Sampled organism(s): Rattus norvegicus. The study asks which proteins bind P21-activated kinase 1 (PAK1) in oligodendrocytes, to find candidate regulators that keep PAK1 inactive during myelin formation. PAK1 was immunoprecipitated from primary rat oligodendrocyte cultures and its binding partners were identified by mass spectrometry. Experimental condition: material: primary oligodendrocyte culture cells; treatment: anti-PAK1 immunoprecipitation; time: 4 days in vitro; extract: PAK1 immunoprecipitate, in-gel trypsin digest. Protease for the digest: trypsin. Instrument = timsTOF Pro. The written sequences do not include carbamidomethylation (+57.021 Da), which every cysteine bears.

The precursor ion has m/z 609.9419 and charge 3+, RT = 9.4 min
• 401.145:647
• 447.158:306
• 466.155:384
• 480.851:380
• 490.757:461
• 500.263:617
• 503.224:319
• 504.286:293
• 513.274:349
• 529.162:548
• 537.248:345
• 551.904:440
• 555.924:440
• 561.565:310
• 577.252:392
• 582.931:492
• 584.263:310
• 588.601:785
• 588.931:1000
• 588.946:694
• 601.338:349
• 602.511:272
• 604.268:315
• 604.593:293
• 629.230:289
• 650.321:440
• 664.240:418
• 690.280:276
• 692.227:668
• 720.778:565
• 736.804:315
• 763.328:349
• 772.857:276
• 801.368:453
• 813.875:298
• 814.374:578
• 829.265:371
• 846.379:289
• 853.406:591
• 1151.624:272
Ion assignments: 500.26: y8++; 529.16: b4; 588.60: prec-CH4SO+++; 588.93: prec-CH4SO+++ M+1; 604.27: prec-NH3+++; 650.32: y10++; 692.23: b5; 720.78: b11++
Best hit: HM[Oxidation]EDYHPDRQDIQK - 0.90
PTMs: oxidation on M2
Calculated mass: 1826.8006 Da
Error: +1.8 ppm
Bond coverage: 4 of 13
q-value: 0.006
From protein: Rho guanine nucleotide exchange factor 7 (Arhgef7, O55043)
Protein's organism: Rattus norvegicus
Neutral mass: 1826.804 Da